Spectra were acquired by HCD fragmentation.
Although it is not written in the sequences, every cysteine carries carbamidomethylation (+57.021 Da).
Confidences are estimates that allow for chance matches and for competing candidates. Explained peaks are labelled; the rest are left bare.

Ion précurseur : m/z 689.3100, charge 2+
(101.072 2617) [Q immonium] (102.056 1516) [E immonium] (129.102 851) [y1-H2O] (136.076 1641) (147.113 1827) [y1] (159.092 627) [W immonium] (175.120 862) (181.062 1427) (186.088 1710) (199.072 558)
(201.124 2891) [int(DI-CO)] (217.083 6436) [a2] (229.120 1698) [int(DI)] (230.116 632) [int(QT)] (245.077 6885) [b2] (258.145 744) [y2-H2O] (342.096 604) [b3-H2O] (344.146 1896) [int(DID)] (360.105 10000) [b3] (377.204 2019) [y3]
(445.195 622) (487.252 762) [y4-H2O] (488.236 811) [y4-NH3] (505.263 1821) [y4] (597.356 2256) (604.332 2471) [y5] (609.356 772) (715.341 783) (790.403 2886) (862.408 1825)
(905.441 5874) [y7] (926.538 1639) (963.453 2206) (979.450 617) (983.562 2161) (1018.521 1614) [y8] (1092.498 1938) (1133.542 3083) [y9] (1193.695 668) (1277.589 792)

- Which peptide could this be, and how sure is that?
  DEDIDWVQTEK - 90%

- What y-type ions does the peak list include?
  y1, y3, y4, y5, y7, y8 and y9.

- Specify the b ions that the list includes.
  b2 and b3.